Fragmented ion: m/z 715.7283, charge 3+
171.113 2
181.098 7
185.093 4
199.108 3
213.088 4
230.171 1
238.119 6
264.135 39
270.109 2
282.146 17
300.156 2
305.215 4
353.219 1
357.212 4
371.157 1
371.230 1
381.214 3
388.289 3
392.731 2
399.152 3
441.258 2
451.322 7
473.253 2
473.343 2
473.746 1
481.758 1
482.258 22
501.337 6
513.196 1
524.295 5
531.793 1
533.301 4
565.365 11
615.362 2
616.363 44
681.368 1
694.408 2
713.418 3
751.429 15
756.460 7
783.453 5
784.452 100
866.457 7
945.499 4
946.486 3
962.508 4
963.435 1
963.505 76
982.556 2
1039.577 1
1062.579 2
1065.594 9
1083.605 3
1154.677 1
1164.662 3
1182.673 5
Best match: [TMTpro]-PVDPAPTTVPDGENK[TMTpro]
How sure: 99%
Other possibilities: none
Modified residues: a TMTpro tag on the N-terminus and a TMTpro tag on K15
Monoisotopic mass: 2144.1610 Da
Precursor mass error: +0.9 ppm
Share of listed intensity explained: 82%
Bond coverage: 12 of 14
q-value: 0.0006
Precursor neutral mass: 2144.163 Da
Order not shown by the fragments: P1-V2, P6-T7
Fragment annotation: int(PT-CO) at 171.113, int(PT-H2O) at 181.098, int(DP-CO) at 185.093, int(PT) at 199.108, int(DP) at 213.088, int(PDG) at 270.109, int(PTT-H2O) at 282.146, int(PTT) at 300.156, cleaved tag at 305.215, int(PDGE) at 399.152, y1 at 451.322, y6-H2O 2+ at 473.253, a2 at 473.343, y6-NH3 2+ at 473.746, y6 2+ at 482.258, b2 at 501.337, int(PDGEN) at 513.196, y7 2+ at 531.793, y2 at 565.365, b3 at 616.363, y10 2+ at 681.368, y3 at 694.408, b4 at 713.418, y4 at 751.429, a5 at 756.460, b5 at 784.452, y5 at 866.457, y6-H2O at 945.499, y6-NH3 at 946.486, y6 at 963.505, b7 at 982.556, y7 at 1062.579, b8-H2O at 1065.594, b8 at 1083.605, a9 at 1154.677, b9-H2O at 1164.662, b9 at 1182.673

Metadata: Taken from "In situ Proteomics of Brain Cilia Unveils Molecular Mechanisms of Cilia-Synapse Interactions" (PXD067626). Derived from Mus musculus. Sample details: extract: streptavidin-enriched biotinylated proteins; fraction: fraction 3. Protease for the digest: trypsin. Note that fragmentation was by HCD.